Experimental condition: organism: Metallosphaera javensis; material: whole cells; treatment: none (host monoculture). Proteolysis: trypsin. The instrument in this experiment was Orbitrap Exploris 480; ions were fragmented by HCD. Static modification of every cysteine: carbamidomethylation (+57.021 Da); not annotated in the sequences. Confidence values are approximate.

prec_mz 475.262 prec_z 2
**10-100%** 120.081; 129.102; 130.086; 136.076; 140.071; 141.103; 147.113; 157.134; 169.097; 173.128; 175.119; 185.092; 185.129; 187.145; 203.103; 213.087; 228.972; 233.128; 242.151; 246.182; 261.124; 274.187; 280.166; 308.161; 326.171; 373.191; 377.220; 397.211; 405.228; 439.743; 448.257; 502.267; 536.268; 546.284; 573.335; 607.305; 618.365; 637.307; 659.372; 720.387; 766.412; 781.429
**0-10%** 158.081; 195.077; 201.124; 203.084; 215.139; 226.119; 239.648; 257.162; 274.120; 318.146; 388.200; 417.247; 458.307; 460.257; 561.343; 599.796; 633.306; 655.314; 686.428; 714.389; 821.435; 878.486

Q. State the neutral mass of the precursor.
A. Neutral mass: 948.509 Da; formula: (m/z − 1.00728) × 2.

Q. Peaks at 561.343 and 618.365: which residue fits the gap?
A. For a gap of 57.022, the match is glycine (G), with residue mass 57.021.

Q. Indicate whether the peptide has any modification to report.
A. None.

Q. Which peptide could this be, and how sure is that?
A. APYGLAMVK, probability 0.99

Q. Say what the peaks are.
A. 147.113 [y1], 246.182 [y2], 377.220 [y3], 448.257 [y4], 561.343 [y5], 618.365 [y6], 781.429 [y7], 878.486 [y8], 439.743 [y8^2], 169.097 [b2], 502.267 [b5], 129.102 [y1-H2O], 130.086 [y1-NH3], 141.103 [a2], 242.151 [int GLA], 318.146 [int PYG], 373.191 [int GLAM], 633.306 [int PYGLAM], 136.076 [immonium Y]

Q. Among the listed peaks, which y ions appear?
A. y1, y2, y3, y4, y5, y6, y7 and y8.

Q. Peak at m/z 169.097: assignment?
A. Peak at m/z 169.097, assigned b2: the first 2 residues (AP), charge 1+.

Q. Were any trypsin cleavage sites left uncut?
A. None present.